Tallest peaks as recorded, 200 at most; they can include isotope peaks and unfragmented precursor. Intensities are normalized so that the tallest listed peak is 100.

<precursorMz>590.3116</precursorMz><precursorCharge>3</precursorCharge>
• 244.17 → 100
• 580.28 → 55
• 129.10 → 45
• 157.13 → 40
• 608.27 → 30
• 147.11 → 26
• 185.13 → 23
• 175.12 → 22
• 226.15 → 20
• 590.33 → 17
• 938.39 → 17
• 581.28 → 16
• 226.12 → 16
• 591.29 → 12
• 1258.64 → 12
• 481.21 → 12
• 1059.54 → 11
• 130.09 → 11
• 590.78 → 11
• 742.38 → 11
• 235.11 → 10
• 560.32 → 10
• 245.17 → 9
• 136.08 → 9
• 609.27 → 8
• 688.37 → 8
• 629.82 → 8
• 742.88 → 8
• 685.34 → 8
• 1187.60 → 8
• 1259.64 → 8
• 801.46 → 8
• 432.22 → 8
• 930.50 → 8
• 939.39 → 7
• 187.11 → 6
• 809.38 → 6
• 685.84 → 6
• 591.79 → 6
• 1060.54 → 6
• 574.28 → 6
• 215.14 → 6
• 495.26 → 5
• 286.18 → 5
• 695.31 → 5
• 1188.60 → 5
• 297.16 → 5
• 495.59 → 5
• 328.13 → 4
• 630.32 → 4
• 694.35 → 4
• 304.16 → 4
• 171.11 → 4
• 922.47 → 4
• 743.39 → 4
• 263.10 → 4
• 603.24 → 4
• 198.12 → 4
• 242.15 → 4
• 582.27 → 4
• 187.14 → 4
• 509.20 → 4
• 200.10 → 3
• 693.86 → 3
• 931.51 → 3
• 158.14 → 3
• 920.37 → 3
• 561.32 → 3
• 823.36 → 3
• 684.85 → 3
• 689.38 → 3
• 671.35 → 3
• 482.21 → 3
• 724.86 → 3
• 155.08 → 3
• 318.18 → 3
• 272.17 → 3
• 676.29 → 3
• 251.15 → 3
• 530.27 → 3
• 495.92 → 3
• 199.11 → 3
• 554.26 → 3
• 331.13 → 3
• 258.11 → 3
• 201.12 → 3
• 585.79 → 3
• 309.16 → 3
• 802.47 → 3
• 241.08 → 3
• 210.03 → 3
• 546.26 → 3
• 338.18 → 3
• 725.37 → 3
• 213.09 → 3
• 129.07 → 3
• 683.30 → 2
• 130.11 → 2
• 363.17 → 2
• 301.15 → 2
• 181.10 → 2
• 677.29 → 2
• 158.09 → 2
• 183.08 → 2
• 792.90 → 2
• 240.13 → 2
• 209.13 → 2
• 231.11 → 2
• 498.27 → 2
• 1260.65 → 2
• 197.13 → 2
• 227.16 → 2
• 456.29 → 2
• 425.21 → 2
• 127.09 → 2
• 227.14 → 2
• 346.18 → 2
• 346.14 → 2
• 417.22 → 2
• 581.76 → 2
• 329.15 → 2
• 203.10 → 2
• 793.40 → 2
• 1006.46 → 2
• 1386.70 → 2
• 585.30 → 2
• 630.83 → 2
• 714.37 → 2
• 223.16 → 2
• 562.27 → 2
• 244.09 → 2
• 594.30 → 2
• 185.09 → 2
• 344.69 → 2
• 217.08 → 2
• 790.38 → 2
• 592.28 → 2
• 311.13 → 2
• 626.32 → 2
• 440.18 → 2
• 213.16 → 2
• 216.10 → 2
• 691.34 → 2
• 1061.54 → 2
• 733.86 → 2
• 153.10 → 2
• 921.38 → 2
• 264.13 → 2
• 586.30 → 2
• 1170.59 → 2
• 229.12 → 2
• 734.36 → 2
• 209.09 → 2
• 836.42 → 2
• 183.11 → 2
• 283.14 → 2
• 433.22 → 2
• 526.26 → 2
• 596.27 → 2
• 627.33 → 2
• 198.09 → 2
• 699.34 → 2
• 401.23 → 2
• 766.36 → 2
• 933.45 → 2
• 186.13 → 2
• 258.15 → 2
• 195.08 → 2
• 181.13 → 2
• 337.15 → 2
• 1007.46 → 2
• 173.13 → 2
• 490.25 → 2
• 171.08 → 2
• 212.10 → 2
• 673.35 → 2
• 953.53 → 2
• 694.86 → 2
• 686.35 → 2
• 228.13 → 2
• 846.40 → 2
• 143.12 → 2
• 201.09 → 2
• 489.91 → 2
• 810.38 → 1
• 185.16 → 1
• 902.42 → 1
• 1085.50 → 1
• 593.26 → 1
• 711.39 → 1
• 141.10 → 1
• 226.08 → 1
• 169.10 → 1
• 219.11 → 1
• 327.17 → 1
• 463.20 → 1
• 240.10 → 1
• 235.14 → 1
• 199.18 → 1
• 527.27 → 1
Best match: AITPQAQEELQKQER (confidence 99%)
PTMs: none | Matched intensity: 32% | Bonds covered: 13 of 14 | From protein: A-kinase anchor protein 12 (AKAP12, Q02952) | Position in protein: 1758-1772 | Measured neutral mass: 1767.913 Da
Annotation: 175.12 y1+, 304.16 y2+, 432.22 y3+, 560.32 y4+, 688.37 y5+, 344.69 y5++, 801.46 y6+, 401.23 y6++, 930.50 y7+, 1059.54 y8+, 530.27 y8++, 1187.60 y9+, 594.30 y9++, 1258.64 y10+, 629.82 y10++, 1386.70 y11+, 693.86 y11++, 742.38 y12++, 495.26 y12+++, 792.90 y13++, 185.13 b2+, 286.18 b3+, 158.09 y1-NH3+, 671.35 y5-NH3+, 1170.59 y9-NH3+, 585.30 y9-H2O++, 585.79 y9-NH3++, 684.85 y11-H2O++, 685.34 y11-NH3++, 733.86 y12-NH3++, 157.13 a2+, 297.16 internal-PQA, 309.16 internal-TPQ-H2O, 311.13 internal-AQE-H2O, 327.17 internal-TPQ, 329.15 internal-AQE, 425.21 internal-PQAQ, 554.26 internal-PQAQE, 683.30 internal-PQAQEE, 158.14 a2+ isotope, 186.13 b2+ isotope, 433.22 y3+ isotope, 495.59 y12+++ isotope, 495.92 y12+++ 2nd isotope, 561.32 y4+ isotope, 586.30 y9-NH3++ isotope, 630.32 y10++ isotope, 630.83 y10++ 2nd isotope, 685.84 y11-NH3++ isotope, 686.35 y11-NH3++ 2nd isotope, 689.38 y5+ isotope, 694.35 y11++ isotope, 694.86 y11++ 2nd isotope, 734.36 y12-NH3++ isotope, 742.88 y12++ isotope, 743.39 y12++ 2nd isotope, 793.40 y13++ isotope, 802.47 y6+ isotope, 931.51 y7+ isotope, 1060.54 y8+ isotope, 1061.54 y8+ 2nd isotope, 1188.60 y9+ isotope, 1259.64 y10+ isotope, 1260.65 y10+ 2nd isotope

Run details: Sample: Homo sapiens. Conditions of this sample: run type: fraction series; strain: 143B osteosarcoma-derived cybrid; genotype: lacking mitochondrial MT-CO2 (Cox2); extract: blue-native gel slice, in-gel tryptic digest; fraction: 31. The sample was digested using trypsin. Peptides were fragmented with HCD and the spectra were recorded on Q Exactive.